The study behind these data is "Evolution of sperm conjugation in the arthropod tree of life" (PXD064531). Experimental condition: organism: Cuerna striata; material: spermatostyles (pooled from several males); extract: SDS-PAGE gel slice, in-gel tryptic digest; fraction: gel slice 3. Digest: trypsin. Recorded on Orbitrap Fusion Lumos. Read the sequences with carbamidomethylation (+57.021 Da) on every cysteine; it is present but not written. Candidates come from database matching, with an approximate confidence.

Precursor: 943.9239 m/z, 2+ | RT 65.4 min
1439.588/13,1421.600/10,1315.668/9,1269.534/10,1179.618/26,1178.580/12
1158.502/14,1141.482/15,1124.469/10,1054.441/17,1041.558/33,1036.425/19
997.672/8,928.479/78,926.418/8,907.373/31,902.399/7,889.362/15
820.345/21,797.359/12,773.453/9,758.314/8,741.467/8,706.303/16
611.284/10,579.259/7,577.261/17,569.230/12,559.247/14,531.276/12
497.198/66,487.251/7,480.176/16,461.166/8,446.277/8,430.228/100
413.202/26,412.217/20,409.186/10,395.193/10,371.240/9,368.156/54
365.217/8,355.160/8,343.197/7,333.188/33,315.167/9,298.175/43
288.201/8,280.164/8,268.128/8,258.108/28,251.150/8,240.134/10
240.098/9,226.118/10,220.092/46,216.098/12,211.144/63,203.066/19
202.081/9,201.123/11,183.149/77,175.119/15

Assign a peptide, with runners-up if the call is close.
- FGEKDENSFSQSTPLSN 99%

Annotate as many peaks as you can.
202.081 (y2-H2O); 203.066 (y2-NH3); 220.092 (y2); 280.164 (PLS-H2O internal); 298.175 (PLS internal); 315.167 (y3-H2O); 412.217 (y4-H2O); 413.202 (y4-NH3); 430.228 (y4); 531.276 (y5); 559.247 (b5-H2O); 577.261 (b5); 706.303 (b6); 820.345 (b7); 889.362 (b8-H2O); 907.373 (b8); 1036.425 (b9-H2O); 1054.441 (b9); 1141.482 (b10); 1269.534 (b11)

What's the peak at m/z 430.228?
The ion at m/z 430.228 is y4, corresponding to the last 4 residues (PLSN), charge 1+.

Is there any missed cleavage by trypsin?
Count: 1. Location: after K4.

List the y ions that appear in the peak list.
y2, y4 and y5.